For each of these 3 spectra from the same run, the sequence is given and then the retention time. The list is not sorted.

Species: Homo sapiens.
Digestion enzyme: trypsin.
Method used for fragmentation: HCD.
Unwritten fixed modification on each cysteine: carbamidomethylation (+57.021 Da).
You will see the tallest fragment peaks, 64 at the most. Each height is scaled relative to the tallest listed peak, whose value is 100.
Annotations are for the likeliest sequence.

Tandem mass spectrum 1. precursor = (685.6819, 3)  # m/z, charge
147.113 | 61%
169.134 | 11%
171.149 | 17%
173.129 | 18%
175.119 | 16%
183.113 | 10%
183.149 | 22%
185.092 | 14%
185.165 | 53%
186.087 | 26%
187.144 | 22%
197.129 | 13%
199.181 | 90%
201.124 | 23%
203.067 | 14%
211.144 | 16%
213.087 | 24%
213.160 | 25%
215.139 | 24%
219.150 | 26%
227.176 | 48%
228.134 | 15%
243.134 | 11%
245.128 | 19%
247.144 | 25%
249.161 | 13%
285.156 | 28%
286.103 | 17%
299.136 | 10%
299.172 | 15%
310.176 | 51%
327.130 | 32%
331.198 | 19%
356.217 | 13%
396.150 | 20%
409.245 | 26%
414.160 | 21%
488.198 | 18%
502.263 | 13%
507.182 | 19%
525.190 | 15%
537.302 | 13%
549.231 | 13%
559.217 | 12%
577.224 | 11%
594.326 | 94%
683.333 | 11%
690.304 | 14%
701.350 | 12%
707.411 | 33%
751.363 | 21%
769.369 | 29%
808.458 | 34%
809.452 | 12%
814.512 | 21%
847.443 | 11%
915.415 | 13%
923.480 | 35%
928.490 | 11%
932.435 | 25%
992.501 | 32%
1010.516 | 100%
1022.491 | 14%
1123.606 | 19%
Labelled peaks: 147.11 is y(1); 310.18 is y(2); 409.25 is y(3); 537.30 is y(4); 594.33 is y(5); 707.41 is y(6); 808.46 is y(7); 923.48 is y(8); 1010.52 is y(9); 1123.61 is y(10); 227.18 is b(2); 356.22 is b(3); 769.37 is b(7); 932.44 is b(8); 992.50 is y(9)-H2O; 751.36 is b(7)-H2O; 915.42 is b(8)-NH3; 199.18 is a(2); 173.13 is IS-CO internal; 183.11 is IS-H2O internal; 185.09 is PD-CO internal; 186.09 is GQ internal; 187.14 is TL-CO internal; 197.13 is TL-H2O internal; 201.12 is IS internal; 203.07 is SD internal; 213.09 is PD internal; 215.14 is TL internal; 228.13 is QV internal; 243.13 is IE internal; 285.16 is GQV internal; 299.17 is LGQ internal; 327.13 is PDN internal; 414.16 is PDNS internal; 577.22 is PDNSY internal
Ranking:
- IIEPDNSYISDTLGQVYK, probability 0.99
Eluted at 187.9 min

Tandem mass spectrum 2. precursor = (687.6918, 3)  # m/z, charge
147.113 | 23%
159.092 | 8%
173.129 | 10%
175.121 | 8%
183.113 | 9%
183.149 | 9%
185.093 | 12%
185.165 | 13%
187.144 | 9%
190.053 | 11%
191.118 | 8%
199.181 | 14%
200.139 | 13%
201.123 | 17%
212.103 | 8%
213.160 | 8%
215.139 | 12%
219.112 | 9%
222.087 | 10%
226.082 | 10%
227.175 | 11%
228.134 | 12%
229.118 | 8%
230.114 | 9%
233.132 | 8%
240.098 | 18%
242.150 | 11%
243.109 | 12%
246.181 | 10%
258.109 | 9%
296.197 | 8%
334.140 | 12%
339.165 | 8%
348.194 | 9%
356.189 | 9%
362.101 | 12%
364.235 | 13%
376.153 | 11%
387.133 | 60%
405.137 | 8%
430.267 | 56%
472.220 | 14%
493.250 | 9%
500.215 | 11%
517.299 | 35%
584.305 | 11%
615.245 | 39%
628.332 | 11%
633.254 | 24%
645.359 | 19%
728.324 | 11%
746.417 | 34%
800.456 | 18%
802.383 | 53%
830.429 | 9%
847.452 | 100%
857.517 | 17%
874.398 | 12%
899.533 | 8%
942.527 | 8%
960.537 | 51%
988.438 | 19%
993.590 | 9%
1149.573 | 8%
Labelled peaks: 147.11 is y(1); 246.18 is y(2); 430.27 is y(4); 517.30 is y(5); 645.36 is y(6); 847.45 is y(8); 960.54 is y(9); 258.11 is b(2); 633.25 is b(5); 874.40 is b(7); 988.44 is b(8); 628.33 is y(6)-NH3; 830.43 is y(8)-NH3; 942.53 is y(9)-H2O; 240.10 is b(2)-H2O; 387.13 is b(3)-H2O; 500.22 is b(4)-H2O; 615.25 is b(5)-H2O; 728.32 is b(6)-H2O; 230.11 is a(2); 185.09 is SP internal; 187.14 is LT-CO internal; 199.18 is LL-CO internal; 200.14 is NL-CO internal; 201.12 is ID-CO internal; 215.14 is LT internal; 227.18 is LL internal; 228.13 is NL internal; 229.12 is ID internal; 242.15 is LQ internal; 243.11 is QN internal; 376.15 is M[Oxidation]ID internal
Ranking:
- EQM[Oxidation]IDLQNLLTTQSPSVK, probability 0.99
Eluted at 187.5 min

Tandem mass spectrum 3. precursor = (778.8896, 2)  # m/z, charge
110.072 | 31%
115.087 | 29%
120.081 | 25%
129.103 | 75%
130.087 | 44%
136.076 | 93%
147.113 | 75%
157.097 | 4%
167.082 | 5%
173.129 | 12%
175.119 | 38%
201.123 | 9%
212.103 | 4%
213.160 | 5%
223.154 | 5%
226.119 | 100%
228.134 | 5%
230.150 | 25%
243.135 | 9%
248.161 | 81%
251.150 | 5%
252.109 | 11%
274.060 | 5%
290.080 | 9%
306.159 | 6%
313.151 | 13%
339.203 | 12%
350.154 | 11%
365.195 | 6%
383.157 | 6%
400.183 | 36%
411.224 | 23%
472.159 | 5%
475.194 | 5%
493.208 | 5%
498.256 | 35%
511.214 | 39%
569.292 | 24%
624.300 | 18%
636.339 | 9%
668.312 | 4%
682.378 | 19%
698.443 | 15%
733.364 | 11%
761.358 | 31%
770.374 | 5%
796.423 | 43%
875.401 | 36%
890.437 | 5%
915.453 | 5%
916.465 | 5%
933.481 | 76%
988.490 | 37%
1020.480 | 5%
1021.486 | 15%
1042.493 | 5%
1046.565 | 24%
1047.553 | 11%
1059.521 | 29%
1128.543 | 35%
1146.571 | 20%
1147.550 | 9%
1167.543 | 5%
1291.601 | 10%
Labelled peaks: 147.11 is y(1); 248.16 is y(2); 411.22 is y(3); 498.26 is y(4); 569.29 is y(5); 682.38 is y(6); 796.42 is y(7); 933.48 is y(8); 1046.57 is y(9); 636.34 is y(11)(2+); 383.16 is b(4); 511.21 is b(5); 624.30 is b(6); 761.36 is b(7); 875.40 is b(8); 988.49 is b(9); 1059.52 is b(10); 129.10 is y(1)-H2O; 130.09 is y(1)-NH3; 230.15 is y(2)-H2O; 493.21 is b(5)-H2O; 1042.49 is b(10)-NH3; 1128.54 is b(11)-H2O; 1291.60 is b(12)-H2O; 733.36 is a(7); 770.37 is p-NH3(2+); 223.15 is LH-CO internal; 226.12 is PQ internal; 228.13 is NL internal; 251.15 is LH internal; 252.11 is HN internal; 313.15 is SPQ internal; 339.20 is PQL internal; 365.20 is LHN internal; 400.18 is SSPQ internal; 110.07 is imm(H); 136.08 is imm(Y)
Ranking:
- [Gln->pyro-Glu]-QSSPQLHNLASYTK, probability 0.99
Eluted at 102.9 min